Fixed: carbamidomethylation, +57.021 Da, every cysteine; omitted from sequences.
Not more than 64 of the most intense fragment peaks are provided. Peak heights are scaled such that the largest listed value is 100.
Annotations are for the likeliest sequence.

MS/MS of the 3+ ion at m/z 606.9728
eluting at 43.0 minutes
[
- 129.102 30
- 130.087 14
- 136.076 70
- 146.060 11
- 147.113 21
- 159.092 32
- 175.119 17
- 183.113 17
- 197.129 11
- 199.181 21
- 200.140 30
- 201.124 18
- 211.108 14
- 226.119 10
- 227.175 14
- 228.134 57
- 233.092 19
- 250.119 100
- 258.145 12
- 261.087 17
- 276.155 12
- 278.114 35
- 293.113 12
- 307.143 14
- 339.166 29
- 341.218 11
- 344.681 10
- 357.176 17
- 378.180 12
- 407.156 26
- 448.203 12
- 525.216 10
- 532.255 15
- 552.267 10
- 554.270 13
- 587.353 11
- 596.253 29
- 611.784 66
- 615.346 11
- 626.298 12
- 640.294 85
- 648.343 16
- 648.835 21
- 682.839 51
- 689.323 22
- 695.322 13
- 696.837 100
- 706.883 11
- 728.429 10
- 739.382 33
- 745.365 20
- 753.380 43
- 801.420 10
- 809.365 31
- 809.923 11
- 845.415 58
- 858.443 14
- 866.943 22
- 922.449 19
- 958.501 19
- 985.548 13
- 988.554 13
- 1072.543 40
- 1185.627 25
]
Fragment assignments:
* 147.113 = y1 +K
* 276.155 = y2 +E
* 552.267 = y4 +EF
* 689.323 = y5 +H
* 845.415 = y7 +GV
* 958.501 = y8 +I
* 1072.543 = y9 +N
* 1185.627 = y10 +I
* 706.883 = y12 2+ +VQ
* 278.114 = b2 +NY
* 407.156 = b3 +E
* 129.102 = y1-H2O
* 130.087 = y1-NH3
* 258.145 = y2-H2O
* 648.343 = y11-H2O 2+
* 648.835 = y11-NH3 2+
* 261.087 = b2-NH3
* 250.119 = a2
* 339.166 = internal EVQ-H2O
* 341.218 = internal VQI
* 357.176 = internal EVQ
* 136.076 = imm. Y
Suggested sequence: NYEVQINIGVHEFEK
Conf.: 99%
Modifications: none
Molecular formula: C82H123N21O26
Mass error: +1.0 ppm
Share of listed intensity explained: 38%
Protein's organism: Cupriavidus necator
Measured neutral mass: 1817.897 Da
Order not shown by the fragments: N1-Y2, V4-Q5, G9-V10, E12-F13

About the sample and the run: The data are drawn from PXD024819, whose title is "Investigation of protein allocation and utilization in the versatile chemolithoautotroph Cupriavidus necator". Taxonomy: Cupriavidus necator H16. Experimental condition: strain: H16 (DSM 428); genome: GCA_000009285.2; material: whole cells; setting: chemostat steady state; medium: minimal medium, ammonium limitation (fructose carbon source); dilution rate: 0.20 per hour. Protease for the digest: trypsin. Run on Q Exactive HF, fragmented with HCD.